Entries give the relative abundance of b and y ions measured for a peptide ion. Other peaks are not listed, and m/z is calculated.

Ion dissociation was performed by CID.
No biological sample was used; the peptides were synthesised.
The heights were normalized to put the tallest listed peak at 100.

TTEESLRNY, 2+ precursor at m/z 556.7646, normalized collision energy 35
182.081 4 y1
203.103 12 b2
283.158 1 y4 2+
296.124 18 y2
332.145 3 b3
409.206 1 b7 2+
452.225 25 y3
455.717 7 y7 2+
461.188 9 b4
466.228 23 b8 2+
506.241 5 y8 2+
548.220 100 b5
565.309 11 y4
652.341 25 y5
661.304 6 b6
781.384 22 y6
817.405 37 b7
910.427 44 y7
931.448 14 b8
1011.474 1 y8

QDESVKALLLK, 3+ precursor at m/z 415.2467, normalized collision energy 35
147.113 10 y1
187.144 8 y3 2+
243.686 16 y4 2+
244.093 16 b2
260.197 17 y2
279.205 10 y5 2+
343.252 99 y6 2+
344.169 5 b6 2+
373.135 75 b3
373.281 75 y3
379.688 1 b7 2+
392.786 34 y7 2+
436.230 100 b8 2+
436.302 100 y8 2+
460.167 1 b4
486.365 37 y4
492.772 7 b9 2+
500.824 62 y9 2+
549.314 17 b10 2+
557.402 34 y5
558.337 65 y10 2+
559.236 9 b5
685.497 4 y6
687.331 3 b6
871.598 1 y8
984.536 1 b9
1000.640 1 y9

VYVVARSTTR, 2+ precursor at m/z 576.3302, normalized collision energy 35
175.119 22 y1
263.139 100 b2
276.167 7 y2
310.677 4 y5 2+
346.196 5 y6 2+
362.207 45 b3
377.214 8 y3
388.227 3 b7 2+
395.730 13 y7 2+
445.264 29 y8 2+
461.276 8 b4
464.246 50 y4
489.274 3 b9 2+
526.796 20 y9 2+
532.313 11 b5
620.347 5 y5
688.414 28 b6
691.385 11 y6
775.446 9 b7
790.453 14 y7
876.494 12 b8
889.521 15 y8
977.541 48 b9
1052.585 1 y9

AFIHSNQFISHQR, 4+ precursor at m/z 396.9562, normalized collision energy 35
147.417 1 y3 3+
175.119 1 y1
176.428 1 y4 3+
219.113 6 b2
220.622 1 y3 2+
235.132 1 b4 2+
263.145 1 y6 3+
264.138 1 y4 2+
278.648 1 b5 2+
303.178 1 y2
305.831 1 y7 3+
320.680 2 y5 2+
335.669 1 b6 2+
343.846 1 y8 3+
372.856 1 y9 3+
399.698 1 b7 2+
418.543 6 y10 3+
428.216 1 b11 3+
440.236 1 y3
456.237 100 y11 3+
458.243 2 y7 2+
469.256 1 b4
473.233 1 b8 2+
505.260 26 y12 3+
515.265 1 y8 2+
527.268 3 y4
556.288 1 b5
558.781 6 y9 2+
573.291 1 b10 2+
627.310 1 y10 2+
640.353 1 y5
670.331 1 b6
683.852 1 y11 2+
787.421 1 y6
798.389 1 b7
945.458 1 b8

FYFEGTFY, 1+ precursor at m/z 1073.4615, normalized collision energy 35
311.139 3 b2
329.150 3 y2
430.197 1 y3
458.207 4 b3
487.219 2 y4
587.250 17 b4
616.261 16 y5
644.271 7 b5
745.319 50 b6
763.330 30 y6
892.388 100 b7
926.393 2 y7

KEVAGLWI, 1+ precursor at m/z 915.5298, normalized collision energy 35
258.145 2 b2
318.181 2 y2
357.213 5 b3
428.250 12 b4
431.265 1 y3
485.272 5 b5
488.287 1 y4
559.324 3 y5
598.356 66 b6
658.392 5 y6
784.435 100 b7
787.435 5 y7

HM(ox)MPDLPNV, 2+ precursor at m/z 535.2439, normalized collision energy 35
232.129 2 y2
257.101 1 b4 2+
285.102 1 b2
329.182 71 y3
371.157 1 b6 2+
416.142 9 b3
419.683 6 b7 2+
442.266 3 y4
476.704 26 b8 2+
513.195 5 b4
557.293 1 y5
628.222 3 b5
654.346 9 y6
741.306 100 b6
785.386 1 y7
838.359 2 b7
932.422 1 y8
952.402 8 b8

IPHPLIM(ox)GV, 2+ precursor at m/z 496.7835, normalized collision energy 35
175.108 29 y2
211.144 5 b2
223.132 1 b4 2+
322.143 63 y3
336.216 3 b6 2+
348.203 36 b3
391.715 2 y7 2+
409.733 74 b7 2+
435.227 31 y4
438.244 44 b8 2+
440.241 12 y8 2+
445.256 3 b4
548.311 2 y5
558.340 40 b5
645.364 37 y6
671.424 95 b6
782.423 4 y7
818.459 100 b7
875.481 19 b8
879.476 6 y8

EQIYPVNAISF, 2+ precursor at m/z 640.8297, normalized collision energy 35
253.118 58 y2
258.108 5 b2
366.202 7 y3
371.193 17 b3
437.239 18 y4
534.256 63 b4
551.282 19 y5
631.309 95 b5
650.351 1 y6
730.377 21 b6
747.404 100 y7
844.420 25 b7
910.467 25 y8
915.457 23 b8
1023.551 5 y9
1028.541 95 b9
1115.573 16 b10
1151.609 1 y10